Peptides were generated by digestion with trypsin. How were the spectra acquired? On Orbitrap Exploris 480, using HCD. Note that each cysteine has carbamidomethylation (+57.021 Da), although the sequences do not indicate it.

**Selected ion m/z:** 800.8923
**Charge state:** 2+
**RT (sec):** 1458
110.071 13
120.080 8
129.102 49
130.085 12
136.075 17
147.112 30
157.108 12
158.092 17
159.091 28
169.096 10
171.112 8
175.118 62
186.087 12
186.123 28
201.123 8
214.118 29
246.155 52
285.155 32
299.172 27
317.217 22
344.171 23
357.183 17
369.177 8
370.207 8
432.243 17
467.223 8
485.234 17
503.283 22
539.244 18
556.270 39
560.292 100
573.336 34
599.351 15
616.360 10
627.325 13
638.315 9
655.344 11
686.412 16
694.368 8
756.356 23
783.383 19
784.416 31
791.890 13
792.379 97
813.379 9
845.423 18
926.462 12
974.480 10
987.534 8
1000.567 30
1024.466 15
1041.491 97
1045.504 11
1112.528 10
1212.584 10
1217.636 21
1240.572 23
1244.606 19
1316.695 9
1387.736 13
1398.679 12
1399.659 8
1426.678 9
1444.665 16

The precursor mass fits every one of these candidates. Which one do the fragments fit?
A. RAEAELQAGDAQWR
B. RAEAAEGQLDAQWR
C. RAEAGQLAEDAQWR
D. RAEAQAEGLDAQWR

D - RAEAQAEGLDAQWR. Matched b and y fragment ions: 10 for A, 11 for B, 10 for C and 16 for D.

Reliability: 0.99
Peak identities: 157.108 [y1-18], 158.092 [y1-17], 159.091 [imm W], 171.112 [int GL], 175.118 [y1], 344.171 [y2-17], 357.183 [b3], 560.292 [y4], 627.325 [b6], 756.356 [b7], 791.890 [precursor-18^2], 792.379 [precursor-17^2], 813.379 [b8], 845.423 [y7], 926.462 [b9], 974.480 [y8], 1024.466 [b10-17], 1041.491 [b10], 1045.504 [y9], 1112.528 [b11], 1212.584 [a12], 1240.572 [b12], 1244.606 [y11], 1398.679 [a13], 1426.678 [b13], 1444.665 [y13]